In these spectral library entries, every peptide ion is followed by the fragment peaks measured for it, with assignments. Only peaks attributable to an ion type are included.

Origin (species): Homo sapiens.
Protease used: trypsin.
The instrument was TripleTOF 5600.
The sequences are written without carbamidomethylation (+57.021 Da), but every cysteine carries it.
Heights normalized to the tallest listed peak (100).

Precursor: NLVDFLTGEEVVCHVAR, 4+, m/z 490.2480
86.098[50] (immonium L/I);
120.078[41] (immonium F);
200.140[59] (a2);
228.131[55] (b2);
246.152[25] (y2);
298.104[30] (internal GEE-H2O);
316.111[45] (internal GEE);
327.199[29] (b3);
345.217[42] (y3);
442.232[42] (b4);
482.285[58] (y4);
485.247[37] (y8 2+);
578.273[100] (y10 2+);
628.814[33] (y11 2+);
642.307[59] (y5);
702.380[25] (b6);
741.378[47] (y6);
840.454[89] (y7);
969.504[25] (y8)
Match confidence: confident

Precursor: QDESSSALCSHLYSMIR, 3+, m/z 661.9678
86.099[64] (immonium L/I);
175.121[29] (y1);
227.066[43] (b2-NH3);
356.111[38] (b3-NH3);
506.272[34] (y4);
583.773[34] (y9 2+);
655.977[100] (p-H2O 3+);
656.291[44] (p-NH3 3+);
669.347[73] (y5);
675.834[36] (y11 2+);
719.356[67] (y12 2+);
782.416[33] (y6);
806.395[54] (y14 2+);
919.479[38] (y7);
1006.531[40] (y8);
1166.558[62] (y9)
Match confidence: confident

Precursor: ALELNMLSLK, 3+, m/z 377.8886
86.098[20] (immonium L/I);
104.055[14] (immonium M);
147.112[11] (y1);
157.135[11] (a2);
243.136[8] (internal LE);
260.196[9] (y2);
314.168[22] (b3);
347.234[100] (y3);
442.300[7] (y4-H2O);
460.318[56] (y4);
465.269[7] (y8-H2O 2+);
524.277[5] (b5-NH3);
541.297[39] (b5);
591.350[15] (y5);
655.314[7] (b6-NH3);
672.346[29] (b6);
688.380[7] (y6-NH3);
705.403[8] (y6)
Match confidence: confident

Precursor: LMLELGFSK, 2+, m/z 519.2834
84.080[7] (immonium K-NH3);
86.097[35] (immonium L/I);
120.079[13] (immonium F);
129.101[9] (y1-H2O);
216.133[9] (y2-H2O);
217.137[50] (a2);
234.141[20] (y2);
245.129[29] (b2);
381.214[13] (y3);
438.236[17] (y4);
551.316[29] (y5);
662.349[11] (y6-H2O);
680.351[29] (y6);
793.444[100] (y7);
924.497[29] (y8)
Match confidence: confident